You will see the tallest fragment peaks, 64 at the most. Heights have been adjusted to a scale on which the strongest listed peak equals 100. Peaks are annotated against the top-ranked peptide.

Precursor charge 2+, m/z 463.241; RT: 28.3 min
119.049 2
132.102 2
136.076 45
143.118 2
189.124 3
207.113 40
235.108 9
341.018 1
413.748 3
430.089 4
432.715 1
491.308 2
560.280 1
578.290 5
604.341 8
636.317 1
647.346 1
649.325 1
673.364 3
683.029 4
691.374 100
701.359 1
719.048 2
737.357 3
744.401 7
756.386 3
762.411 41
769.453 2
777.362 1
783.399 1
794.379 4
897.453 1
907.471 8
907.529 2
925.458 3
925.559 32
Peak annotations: y1+ +I at 132.102, y2+ +G at 189.124, y6+ at 604.341, y7+ +S at 691.374, y8+ +A at 762.411, b2+ +YA at 235.108, b6+ at 636.317, b7+ +T at 737.357, b8+ +G at 794.379, y7-H2O+ at 673.364, y8-H2O+ at 744.401, a2+ at 207.113, immonium Y at 136.076
Best match: YASGRTTGI [confident]
Bond coverage: 6 of 8; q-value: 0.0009; Observed mass: 924.467 Da; Residues whose order the peaks leave open: G4-T6

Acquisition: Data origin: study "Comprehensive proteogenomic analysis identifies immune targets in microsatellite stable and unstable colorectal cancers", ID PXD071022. Organism: Homo sapiens. Experimental condition: material: primary tumor tissue (colon); clinical group: colorectal adenocarcinoma; extract: HLA class I peptides (W6/32 immunoprecipitation). The peptides went into the measurement without being digested by a protease. Instrument used: Orbitrap Ascend.